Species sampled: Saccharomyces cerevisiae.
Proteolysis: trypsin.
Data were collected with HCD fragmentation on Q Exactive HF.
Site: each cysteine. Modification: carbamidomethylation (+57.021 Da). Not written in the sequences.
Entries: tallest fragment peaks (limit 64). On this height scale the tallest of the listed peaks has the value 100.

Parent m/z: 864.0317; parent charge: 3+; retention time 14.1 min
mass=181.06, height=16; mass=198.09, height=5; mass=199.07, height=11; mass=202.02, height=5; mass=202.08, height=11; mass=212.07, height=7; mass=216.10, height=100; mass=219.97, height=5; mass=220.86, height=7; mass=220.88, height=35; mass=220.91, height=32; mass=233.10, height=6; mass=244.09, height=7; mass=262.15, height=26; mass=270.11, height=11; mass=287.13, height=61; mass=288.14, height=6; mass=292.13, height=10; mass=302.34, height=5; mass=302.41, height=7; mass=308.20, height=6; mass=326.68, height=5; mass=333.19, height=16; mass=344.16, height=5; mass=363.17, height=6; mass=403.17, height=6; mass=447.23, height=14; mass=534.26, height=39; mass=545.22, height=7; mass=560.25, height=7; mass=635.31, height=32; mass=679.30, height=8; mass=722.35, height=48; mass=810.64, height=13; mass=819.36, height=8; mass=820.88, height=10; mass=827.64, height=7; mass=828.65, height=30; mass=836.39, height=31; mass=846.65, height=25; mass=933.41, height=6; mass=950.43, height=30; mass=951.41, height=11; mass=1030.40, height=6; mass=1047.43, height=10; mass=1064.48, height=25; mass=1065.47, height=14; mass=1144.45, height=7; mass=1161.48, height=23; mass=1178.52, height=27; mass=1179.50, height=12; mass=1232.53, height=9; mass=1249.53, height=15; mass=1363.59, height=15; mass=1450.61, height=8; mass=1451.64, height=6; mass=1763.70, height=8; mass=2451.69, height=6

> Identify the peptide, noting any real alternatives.
1) SQAYGATMSNESNANNNNSTSNASR (99%)

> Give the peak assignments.
262.15 (y2); 333.19 (y3); 447.23 (y4); 534.26 (y5); 635.31 (y6); 722.35 (y7); 836.39 (y8); 950.43 (y9); 1064.48 (y10); 1178.52 (y11); 1249.53 (y12); 1363.59 (y13); 1450.61 (y14); 216.10 (b2); 287.13 (b3); 679.30 (b7); 819.36 (y8-NH3); 933.41 (y9-NH3); 1047.43 (y10-NH3); 1161.48 (y11-NH3); 1232.53 (y12-NH3); 1763.70 (y17-NH3); 1179.50 (y23-NH3^2+); 198.09 (b2-H2O); 199.07 (b2-NH3); 270.11 (b3-NH3); 560.25 (b6-H2O); 202.08 (int SN); 233.10 (int TM); 244.09 (int NE); 292.13 (int AYG); 363.17 (int QAY)

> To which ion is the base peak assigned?
m/z 216.10 is labelled b2, which refers to the first 2 residues (SQ), charge 1+.